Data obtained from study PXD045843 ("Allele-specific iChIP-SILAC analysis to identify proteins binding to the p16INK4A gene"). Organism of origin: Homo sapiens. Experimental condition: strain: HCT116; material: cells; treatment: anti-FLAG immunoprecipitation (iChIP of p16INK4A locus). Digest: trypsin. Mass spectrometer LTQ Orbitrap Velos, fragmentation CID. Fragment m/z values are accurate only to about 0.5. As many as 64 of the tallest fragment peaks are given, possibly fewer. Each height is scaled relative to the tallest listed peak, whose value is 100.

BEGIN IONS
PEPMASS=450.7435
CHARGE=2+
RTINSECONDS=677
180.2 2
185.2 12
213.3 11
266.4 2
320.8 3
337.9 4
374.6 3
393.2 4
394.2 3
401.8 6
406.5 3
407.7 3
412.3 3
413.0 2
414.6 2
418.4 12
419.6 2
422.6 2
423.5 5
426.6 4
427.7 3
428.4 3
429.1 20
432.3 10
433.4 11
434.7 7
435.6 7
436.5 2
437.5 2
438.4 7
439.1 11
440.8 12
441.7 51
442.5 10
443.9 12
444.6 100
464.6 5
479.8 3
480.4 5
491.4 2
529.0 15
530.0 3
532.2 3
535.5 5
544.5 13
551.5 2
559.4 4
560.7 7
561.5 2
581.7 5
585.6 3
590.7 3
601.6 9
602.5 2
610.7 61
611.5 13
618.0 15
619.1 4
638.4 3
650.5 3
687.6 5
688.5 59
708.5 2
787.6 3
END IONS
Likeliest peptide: IVEMSTSK(+6) (0.95)
Mods: a heavy SILAC label on K8 | Elemental formula: C31[13C]6H67N9O14S | Monoisotopic mass: 899.4729 Da | Share of listed intensity explained: 23% | Precursor neutral mass: 899.472 Da
Fragment assignments:
  428.4 y4+
  559.4 y5+
  688.5 y6+
  787.6 y7+
  213.3 b2+
  185.2 a2+
  441.7 parent-H2O++